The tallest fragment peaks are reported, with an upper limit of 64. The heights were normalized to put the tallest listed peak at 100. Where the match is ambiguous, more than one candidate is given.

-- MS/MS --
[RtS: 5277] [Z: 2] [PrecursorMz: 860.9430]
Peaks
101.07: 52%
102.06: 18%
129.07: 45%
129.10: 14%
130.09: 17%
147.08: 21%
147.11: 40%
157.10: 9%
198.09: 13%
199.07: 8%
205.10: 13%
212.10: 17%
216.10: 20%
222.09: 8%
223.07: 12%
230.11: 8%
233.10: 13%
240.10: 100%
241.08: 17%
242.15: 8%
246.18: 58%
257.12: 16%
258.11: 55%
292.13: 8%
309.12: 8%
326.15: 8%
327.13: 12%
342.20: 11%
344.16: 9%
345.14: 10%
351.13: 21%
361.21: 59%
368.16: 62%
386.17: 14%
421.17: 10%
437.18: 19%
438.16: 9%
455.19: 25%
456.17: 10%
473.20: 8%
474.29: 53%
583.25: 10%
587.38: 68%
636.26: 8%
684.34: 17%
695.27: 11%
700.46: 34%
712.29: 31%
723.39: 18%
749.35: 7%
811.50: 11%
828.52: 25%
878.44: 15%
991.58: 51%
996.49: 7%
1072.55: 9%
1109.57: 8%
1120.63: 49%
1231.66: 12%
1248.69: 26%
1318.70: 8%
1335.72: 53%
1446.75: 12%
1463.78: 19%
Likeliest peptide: EQQSQEYQILLDVK (secure)
Modifications: none | Elemental formula: C75H121N19O27 | Calculated monoisotopic mass: 1719.8679 Da | Share of listed intensity explained: 80% | Bond coverage: 12 of 13 | Protein match: Keratin, type I cytoskeletal 16 (KRT16, P08779) | Order taken from the database: E1-Q2
Marked peaks:
| m/z | ion |
|---|---|
| 147.11 | y1 |
| 246.18 | y2 |
| 361.21 | y3 |
| 474.29 | y4 |
| 587.38 | y5 |
| 700.46 | y6 |
| 828.52 | y7 |
| 991.58 | y8 |
| 1120.63 | y9 |
| 1248.69 | y10 |
| 1335.72 | y11 |
| 1463.78 | y12 |
| 258.11 | b2 |
| 386.17 | b3 |
| 473.20 | b4 |
| 129.10 | y1-H2O |
| 130.09 | y1-NH3 |
| 811.50 | y7-NH3 |
| 1231.66 | y10-NH3 |
| 1318.70 | y11-NH3 |
| 1446.75 | y12-NH3 |
| 723.39 | y12-H2O^2 |
| 240.10 | b2-H2O |
| 241.08 | b2-NH3 |
| 368.16 | b3-H2O |
| 455.19 | b4-H2O |
| 456.17 | b4-NH3 |
| 583.25 | b5-H2O |
| 712.29 | b6-H2O |
| 102.06 | a1 |
| 230.11 | a2 |
| 198.09 | QS-H2O internal |
| 216.10 | QS internal |
| 242.15 | QI internal |
| 257.12 | QQ internal |
| 292.13 | YQ internal |
| 326.15 | QQS-H2O internal |
| 327.13 | SQE-H2O internal |
| 342.20 | LLD internal |
| 344.16 | QQS internal |
| 345.14 | SQE internal |
| 421.17 | QEY internal |
| 101.07 | imm. Q |

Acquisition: This sample is of Homo sapiens origin. Peptides were fragmented with HCD.